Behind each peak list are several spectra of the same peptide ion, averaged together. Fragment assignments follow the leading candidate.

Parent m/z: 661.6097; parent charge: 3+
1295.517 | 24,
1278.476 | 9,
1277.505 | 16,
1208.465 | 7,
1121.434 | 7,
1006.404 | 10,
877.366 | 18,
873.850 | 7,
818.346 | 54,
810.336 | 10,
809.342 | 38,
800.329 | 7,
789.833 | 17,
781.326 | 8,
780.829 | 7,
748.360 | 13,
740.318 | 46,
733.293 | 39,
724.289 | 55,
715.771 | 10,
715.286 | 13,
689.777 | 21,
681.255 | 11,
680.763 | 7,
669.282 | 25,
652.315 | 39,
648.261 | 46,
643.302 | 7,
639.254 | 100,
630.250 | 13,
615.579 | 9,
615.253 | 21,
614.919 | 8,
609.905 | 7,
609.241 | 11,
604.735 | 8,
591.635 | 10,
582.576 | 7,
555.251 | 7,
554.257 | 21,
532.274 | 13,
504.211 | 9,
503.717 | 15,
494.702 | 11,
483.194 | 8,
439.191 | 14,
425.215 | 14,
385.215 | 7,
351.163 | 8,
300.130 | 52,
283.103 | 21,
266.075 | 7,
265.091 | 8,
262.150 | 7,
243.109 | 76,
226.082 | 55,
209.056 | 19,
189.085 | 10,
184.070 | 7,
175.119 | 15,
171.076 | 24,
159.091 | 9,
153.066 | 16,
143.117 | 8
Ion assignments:
y1 +R 175.119
y2 +S 262.150
y3 +Y 425.215
y4 +E 554.257
y5 +D 669.282
y6 +A 740.318
y7 +H 877.366
y7++ 439.191
y8 +E 1006.404
y8++ 503.717
y9 +D 1121.434
y10 +S 1208.465
y10++ 604.735
y11 +S 1295.517
y11++ 648.261
b2 +NQ 243.109
b3 +G 300.130
b13++ 715.286
y8-H2O++ 494.702
y11-H2O 1277.505
y11-NH3 1278.476
y11-H2O++ 639.254
y12-H2O++ 733.293
b2-NH3 226.082
b3-NH3 283.103
y8++ 13C 504.211
y4 13C 555.251
Proposed peptides:
1. NQGLSM(+57.02)SSDEHADEYSR (0.98)
PTMs: carbamidomethylation on M6 | Elemental formula: C78H119N25O34S | Intensity explained: 56% | Bond coverage: 13 of 16 | Species: Escherichia coli | Residues the ladder does not order: N1-Q2, L4-M6

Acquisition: Source species: Escherichia coli. For these spectra the fragmentation method was HCD.